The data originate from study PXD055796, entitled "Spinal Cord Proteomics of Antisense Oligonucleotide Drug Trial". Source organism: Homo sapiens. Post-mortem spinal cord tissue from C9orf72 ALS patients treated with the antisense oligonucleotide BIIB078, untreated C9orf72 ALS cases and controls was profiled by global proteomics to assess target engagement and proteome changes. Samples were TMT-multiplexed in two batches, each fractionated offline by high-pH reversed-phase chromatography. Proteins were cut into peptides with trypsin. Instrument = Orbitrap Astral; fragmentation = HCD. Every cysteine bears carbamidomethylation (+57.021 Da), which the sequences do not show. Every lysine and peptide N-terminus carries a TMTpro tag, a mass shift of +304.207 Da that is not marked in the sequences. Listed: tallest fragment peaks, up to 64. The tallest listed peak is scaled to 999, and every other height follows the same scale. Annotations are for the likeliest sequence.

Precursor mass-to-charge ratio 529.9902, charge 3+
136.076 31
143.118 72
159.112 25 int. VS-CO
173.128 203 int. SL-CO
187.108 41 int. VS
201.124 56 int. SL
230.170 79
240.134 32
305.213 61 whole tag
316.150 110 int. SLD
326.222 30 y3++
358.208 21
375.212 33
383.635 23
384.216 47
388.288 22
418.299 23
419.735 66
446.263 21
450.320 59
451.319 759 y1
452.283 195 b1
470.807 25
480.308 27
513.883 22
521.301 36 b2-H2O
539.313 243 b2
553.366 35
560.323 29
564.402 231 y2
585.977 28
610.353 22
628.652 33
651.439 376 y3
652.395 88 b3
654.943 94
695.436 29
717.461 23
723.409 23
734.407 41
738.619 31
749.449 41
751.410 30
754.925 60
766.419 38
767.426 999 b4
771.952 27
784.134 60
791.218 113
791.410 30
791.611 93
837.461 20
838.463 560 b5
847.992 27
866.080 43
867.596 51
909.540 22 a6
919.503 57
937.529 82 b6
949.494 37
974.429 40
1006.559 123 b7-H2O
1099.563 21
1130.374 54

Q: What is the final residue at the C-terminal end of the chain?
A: Lysine (K)

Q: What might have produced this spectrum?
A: FSLDAVSLK
P(correct): 99%

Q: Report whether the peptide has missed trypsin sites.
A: The peptide contains none.

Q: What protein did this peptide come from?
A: Cytoplasmic dynein 1 light intermediate chain 1 (DYNC1LI1, Q9Y6G9), residues 134 to 142.